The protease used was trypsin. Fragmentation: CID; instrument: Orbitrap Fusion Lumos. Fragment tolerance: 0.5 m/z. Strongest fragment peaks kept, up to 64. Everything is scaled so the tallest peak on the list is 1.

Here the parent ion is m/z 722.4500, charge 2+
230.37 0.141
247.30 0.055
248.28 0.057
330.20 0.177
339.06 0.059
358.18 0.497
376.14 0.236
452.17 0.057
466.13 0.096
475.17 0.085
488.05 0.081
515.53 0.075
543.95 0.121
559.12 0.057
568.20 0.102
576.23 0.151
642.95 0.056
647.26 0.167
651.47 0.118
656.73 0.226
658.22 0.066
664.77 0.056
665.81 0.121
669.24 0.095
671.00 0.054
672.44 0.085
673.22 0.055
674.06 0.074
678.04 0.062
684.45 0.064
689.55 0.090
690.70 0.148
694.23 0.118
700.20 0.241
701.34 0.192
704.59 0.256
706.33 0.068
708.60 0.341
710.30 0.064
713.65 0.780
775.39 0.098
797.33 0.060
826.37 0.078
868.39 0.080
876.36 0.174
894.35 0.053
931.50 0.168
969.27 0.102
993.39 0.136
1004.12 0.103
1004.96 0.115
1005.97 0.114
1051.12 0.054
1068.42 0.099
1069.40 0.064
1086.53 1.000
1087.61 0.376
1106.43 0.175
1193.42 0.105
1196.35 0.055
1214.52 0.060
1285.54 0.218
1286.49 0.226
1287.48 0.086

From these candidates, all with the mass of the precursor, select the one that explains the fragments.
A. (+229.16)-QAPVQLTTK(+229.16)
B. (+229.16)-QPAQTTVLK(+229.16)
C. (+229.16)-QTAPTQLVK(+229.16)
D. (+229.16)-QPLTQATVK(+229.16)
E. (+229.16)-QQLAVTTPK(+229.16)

D - (+229.16)-QPLTQATVK(+229.16).

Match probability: 0.99
Marked peaks: 376.14 -> y(1), 475.17 -> y(2), 576.23 -> y(3), 647.26 -> y(4), 775.39 -> y(5), 876.36 -> y(6), 1086.53 -> y(8), 543.95 -> y(8)²⁺, 568.20 -> b(3), 669.24 -> b(4), 797.33 -> b(5), 868.39 -> b(6), 1068.42 -> b(8), 330.20 -> a(1), 358.18 -> b(1) or y(1)-H2O, 713.65 -> precursor-H2O²⁺, 1069.40 -> b(8) M+1, 1087.61 -> y(8) M+1